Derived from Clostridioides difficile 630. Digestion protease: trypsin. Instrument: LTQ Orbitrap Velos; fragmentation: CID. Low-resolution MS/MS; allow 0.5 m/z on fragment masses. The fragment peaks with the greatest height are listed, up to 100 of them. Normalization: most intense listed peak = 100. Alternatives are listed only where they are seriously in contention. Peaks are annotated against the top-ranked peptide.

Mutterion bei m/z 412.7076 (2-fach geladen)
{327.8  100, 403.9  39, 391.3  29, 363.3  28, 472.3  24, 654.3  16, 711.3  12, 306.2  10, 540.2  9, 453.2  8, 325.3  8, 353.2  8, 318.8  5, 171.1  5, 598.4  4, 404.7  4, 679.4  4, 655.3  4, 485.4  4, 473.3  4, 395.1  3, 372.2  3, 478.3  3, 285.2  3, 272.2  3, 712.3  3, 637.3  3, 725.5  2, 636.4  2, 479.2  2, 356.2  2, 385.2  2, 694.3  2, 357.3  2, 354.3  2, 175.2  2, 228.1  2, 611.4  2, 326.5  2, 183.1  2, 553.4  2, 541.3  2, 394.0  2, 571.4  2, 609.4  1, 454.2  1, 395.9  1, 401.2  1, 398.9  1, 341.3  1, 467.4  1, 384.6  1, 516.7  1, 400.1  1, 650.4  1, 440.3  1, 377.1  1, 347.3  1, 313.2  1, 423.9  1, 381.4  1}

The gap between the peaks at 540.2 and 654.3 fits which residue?
Difference 114.1, in line with asparagine (N) (residue mass 114.0).

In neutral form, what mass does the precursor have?
823.401 Da, from (m/z − 1.00728) × 2.

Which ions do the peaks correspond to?
327.8 [y5++], 403.9 [p-H2O++], 654.3 [y5], 711.3 [y6], 306.2 [y2], 540.2 [y4], 453.2 [y3], 171.1 [b2], 655.3 [y5 13C], 372.2 [b4], 285.2 [b3], 712.3 [y6 13C], 637.3 [y5-NH3], 356.2 [y6++], 694.3 [y6-NH3], 541.3 [y4 13C], 454.2 [y3 13C]

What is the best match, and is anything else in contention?
LGNSFMR
Chance of being right: 0.99
Alternatives: nothing close

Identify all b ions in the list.
b2, b3 and b4.

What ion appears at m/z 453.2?
Ion: y3. m/z: 453.2. Corresponds to the last 3 residues (FMR), charge 1+.

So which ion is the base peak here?
m/z 327.8 is assigned as y5++, that is, the last 5 residues (NSFMR), charge 2+.